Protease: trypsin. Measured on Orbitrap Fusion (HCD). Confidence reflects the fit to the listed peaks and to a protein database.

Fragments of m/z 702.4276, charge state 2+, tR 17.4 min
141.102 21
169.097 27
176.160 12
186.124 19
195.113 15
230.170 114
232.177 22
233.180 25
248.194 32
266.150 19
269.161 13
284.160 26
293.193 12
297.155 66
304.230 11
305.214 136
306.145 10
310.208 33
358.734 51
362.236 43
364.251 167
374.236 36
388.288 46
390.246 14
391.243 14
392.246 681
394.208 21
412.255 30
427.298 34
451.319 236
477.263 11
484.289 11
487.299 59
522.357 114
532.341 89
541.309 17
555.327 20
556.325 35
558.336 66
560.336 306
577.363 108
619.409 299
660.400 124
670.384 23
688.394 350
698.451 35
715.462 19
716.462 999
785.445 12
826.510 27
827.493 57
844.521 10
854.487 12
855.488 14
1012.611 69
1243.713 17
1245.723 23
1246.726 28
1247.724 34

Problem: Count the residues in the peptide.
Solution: Number of residues: 8.

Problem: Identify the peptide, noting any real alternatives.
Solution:
1. [TMTpro]-SPAQPPAK[TMTpro], high, 99%

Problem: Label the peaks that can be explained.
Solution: PA-CO internal = 141.10, PA internal = 169.10, PP internal = 195.11, PPA internal = 266.15, PAQ internal = 297.16, intact tag = 305.21, y_4(2+) = 358.73, a_1 = 364.25, b_1 = 392.25, PAQP internal = 394.21, y_1 = 451.32, y_2 = 522.36, a_3 = 532.34, b_3 = 560.34, y_3 = 619.41, a_4 = 660.40, b_4-H2O = 670.38, b_4 = 688.39, y_4-H2O = 698.45, y_4 = 716.46, b_5 = 785.45, y_5-NH3 = 827.49, y_5 = 844.52, y_7 = 1012.61

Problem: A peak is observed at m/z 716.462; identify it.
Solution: The peak at m/z 716.462 is the ion y_4, which here means the last 4 residues (PPAK), charge 1+.

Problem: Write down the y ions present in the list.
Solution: y1, y2, y3, y4, y5 and y7.

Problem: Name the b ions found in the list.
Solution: b1, b3, b4 and b5.

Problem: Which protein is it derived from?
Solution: Protein piccolo (Pclo, Q9JKS6), residues 301 to 308.